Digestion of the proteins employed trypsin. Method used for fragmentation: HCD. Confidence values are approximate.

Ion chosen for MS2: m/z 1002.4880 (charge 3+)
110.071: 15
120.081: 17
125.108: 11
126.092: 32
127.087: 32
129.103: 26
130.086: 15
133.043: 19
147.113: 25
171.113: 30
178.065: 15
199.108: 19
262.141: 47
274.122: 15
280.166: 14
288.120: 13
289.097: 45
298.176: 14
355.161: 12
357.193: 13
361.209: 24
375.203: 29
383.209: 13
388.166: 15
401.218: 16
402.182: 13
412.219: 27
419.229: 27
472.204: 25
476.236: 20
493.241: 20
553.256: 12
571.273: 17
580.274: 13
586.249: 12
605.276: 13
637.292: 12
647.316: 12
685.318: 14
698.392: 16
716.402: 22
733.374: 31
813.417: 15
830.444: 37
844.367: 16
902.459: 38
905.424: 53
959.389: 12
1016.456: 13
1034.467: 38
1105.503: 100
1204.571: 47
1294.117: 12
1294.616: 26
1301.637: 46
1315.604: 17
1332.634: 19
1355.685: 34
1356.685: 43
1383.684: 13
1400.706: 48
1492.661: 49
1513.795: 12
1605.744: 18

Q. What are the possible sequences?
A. {"[Acetyl]-KTFPTVNPSTGEVIC[Carbamidomethyl]QVAEGDKEDVDK": "99%"}

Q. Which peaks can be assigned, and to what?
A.
1105.503,y10
905.424,y8
1492.661,y13
1400.706,b13
262.141,y2
1204.571,y11
1301.637,b12
289.097,internal-C[Carbamidomethyl]Q
1034.467,y9
830.444,b7
733.374,y6
171.113,b1
412.219,internal-PTVN
419.229,b3
129.103,y1-H2O
1294.616,y24^2+i
147.113,y1
472.204,internal-PSTGE
361.209,y3
716.402,b6
476.236,y4
133.043,imm(C(cam))
199.108,internal-PT
1332.634,y12
1605.744,y14
1315.604,y12-NH3
120.081,imm(F)
571.273,internal-PSTGEV
401.218,b3-H2O
698.392,b6-H2O
813.417,b7-NH3
274.122,internal-IC[Carbamidomethyl]
130.086,y1-NH3
388.166,internal-C[Carbamidomethyl]QV
280.166,internal-PTV-H2O
298.176,internal-PTV
402.182,internal-IC[Carbamidomethyl]Q
288.120,internal-TGE
605.276,y5
1383.684,b13-NH3
1016.456,y9-H2O
1294.117,y24^2
1513.795,b14
553.256,y10^2

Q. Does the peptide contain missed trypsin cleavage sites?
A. Count: 2. Location: after K1 and K22.

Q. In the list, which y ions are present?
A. y1, y2, y3, y4, y5, y6, y8, y9, y10, y11, y12, y13, y14 and y24.

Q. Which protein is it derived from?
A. Aldehyde dehydrogenase, mitochondrial (ALDH2, P05091), residues 52 to 78.

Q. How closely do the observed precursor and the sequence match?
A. That is an error of +2.9 ppm, since the calculated m/z is 1002.4851.